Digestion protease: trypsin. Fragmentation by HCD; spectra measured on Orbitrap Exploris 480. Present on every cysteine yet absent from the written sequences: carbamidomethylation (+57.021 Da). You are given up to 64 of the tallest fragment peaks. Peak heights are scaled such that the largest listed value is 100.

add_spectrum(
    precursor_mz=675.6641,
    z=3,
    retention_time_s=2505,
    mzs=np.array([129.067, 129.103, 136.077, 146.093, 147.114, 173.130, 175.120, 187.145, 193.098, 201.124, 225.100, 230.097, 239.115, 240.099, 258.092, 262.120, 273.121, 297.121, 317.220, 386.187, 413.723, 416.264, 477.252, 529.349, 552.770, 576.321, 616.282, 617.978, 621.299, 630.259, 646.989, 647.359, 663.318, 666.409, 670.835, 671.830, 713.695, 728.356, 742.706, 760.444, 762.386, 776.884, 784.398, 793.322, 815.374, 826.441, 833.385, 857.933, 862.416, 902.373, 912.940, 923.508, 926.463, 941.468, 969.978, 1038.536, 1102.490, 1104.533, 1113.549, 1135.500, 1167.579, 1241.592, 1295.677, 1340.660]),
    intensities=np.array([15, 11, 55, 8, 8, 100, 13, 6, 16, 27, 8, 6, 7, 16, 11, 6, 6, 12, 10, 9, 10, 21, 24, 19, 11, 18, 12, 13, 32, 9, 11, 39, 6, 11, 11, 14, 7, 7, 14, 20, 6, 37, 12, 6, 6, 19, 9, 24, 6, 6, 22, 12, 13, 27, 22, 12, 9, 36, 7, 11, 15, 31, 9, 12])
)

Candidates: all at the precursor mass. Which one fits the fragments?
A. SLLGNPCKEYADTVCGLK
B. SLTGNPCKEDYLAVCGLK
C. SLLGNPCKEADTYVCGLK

Selected: B, SLTGNPCKEDYLAVCGLK. Matching b and y ions: 6 for A, 16 for B and 6 for C.

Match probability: 99%
Fragment ions:
a2 173.130
immonium Y 136.077
y6 647.359
y13^2 776.884
b2 201.124
y4 477.252
y16^2 912.940
y7 760.444
y5 576.321
y10 1167.579
y9 1038.536
y8 923.508
y1-H2O 129.103
internal PC 258.092
y3 317.220
internal PCK 386.187
y11 1295.677
b10 1102.490
internal PCKED 630.259
y1 147.114
y12^2 728.356
internal PCKEDY 793.322
internal TGN 273.121
y15^2 862.416
internal PC-CO 230.097